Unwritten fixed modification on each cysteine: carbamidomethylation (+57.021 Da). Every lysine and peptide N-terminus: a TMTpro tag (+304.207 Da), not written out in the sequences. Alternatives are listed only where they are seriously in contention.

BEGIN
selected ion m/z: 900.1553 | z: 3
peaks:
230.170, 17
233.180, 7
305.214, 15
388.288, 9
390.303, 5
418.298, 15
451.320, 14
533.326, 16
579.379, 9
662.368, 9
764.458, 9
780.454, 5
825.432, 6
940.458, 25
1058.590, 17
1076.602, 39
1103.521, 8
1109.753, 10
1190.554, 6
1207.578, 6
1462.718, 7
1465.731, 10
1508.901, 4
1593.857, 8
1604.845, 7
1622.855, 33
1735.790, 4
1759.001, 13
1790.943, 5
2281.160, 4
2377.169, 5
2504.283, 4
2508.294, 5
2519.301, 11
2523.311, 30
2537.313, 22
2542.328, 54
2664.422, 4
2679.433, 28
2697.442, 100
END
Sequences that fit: {"IDEYDYSKP[Oxidation]AQGQQK": "60%"}
Fragment assignments: y1 (451.32) | y2 (579.38) | y4 (764.46) | y7 (1076.60) | y8 (1508.90) | y10 (1759.00) | y14 (2281.16) | b1 (418.30) | b2 (533.33) | b3 (662.37) | b4 (825.43) | b5 (940.46) | b6 (1103.52) | b7 (1190.55) | b8 (1622.86) | b8-H2O (1604.85) | a1 (390.30) | intact tag (305.21)

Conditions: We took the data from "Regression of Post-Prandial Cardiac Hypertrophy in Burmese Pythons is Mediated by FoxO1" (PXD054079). Species of origin: Python bivittatus. Sample details: material: heart ventricle tissue; mixed: pooled feeding timepoints (TMT multiplex). Enzyme: trypsin. For these measurements the instrument was Q Exactive HF-X. Processing: isotope clusters collapsed and converted to charge 1; other peaks left as measured.